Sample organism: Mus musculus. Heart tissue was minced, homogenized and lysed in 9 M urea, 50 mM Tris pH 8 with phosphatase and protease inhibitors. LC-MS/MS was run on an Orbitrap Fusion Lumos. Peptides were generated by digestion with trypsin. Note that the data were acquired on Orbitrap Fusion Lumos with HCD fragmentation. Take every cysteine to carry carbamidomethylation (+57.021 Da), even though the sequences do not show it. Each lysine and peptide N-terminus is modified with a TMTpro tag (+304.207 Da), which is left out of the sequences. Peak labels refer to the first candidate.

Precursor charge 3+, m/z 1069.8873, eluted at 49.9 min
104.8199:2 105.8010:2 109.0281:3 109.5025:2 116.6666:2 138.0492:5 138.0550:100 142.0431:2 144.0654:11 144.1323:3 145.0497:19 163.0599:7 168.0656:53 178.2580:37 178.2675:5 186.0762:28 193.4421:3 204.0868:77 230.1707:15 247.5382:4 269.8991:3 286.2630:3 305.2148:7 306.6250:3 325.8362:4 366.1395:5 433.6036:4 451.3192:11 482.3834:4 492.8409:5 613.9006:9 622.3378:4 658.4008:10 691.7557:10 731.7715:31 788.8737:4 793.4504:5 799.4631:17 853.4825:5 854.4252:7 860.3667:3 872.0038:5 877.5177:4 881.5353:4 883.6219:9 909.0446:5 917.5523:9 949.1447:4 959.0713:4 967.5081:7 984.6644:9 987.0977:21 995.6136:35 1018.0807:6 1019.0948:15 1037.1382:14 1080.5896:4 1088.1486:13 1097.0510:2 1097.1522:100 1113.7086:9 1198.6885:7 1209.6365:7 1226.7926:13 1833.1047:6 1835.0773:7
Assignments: y(1) (451.3192) | y(2) (883.6219) | y(3) (984.6644) | y(3) 2+ (492.8409) | y(4) (1113.7086) | y(5) (1226.7926) | y(5) 2+ (613.9006) | b(5) (877.5177) | ox HexNAc fragment (138.0550) | ox HexNAc fragment (144.0654) | ox HexNAc-2H2O (168.0656) | ox HexNAc-H2O (186.0762) | ox HexNAc (204.0868) | ox HexHexNAc (366.1395) | Y1 3+ (731.7715) | Y2 3+ (799.4631) | Y3 3+ (853.4825) | Y0 2+ (995.6136) | Y1 2+ (1097.1522) | Y2 2+ (1198.6885) | tag ion (305.2148)
Match: N[Glycan:HexNAc2Hex5]MTILETKK isolated at M+1, probability 90%
Chemical formula: C116[13C]21H235N17[15N]6O59S
Theoretical neutral mass: 3205.6343 Da
Cleavages seen: 5 of 8
Protein: Laminin subunit alpha-2 (Lama2, Q60675)
Position in protein: 1806-1814
Precursor neutral mass: 3206.640 Da (M+1 peak)
Residues the ladder does not order: N1-I4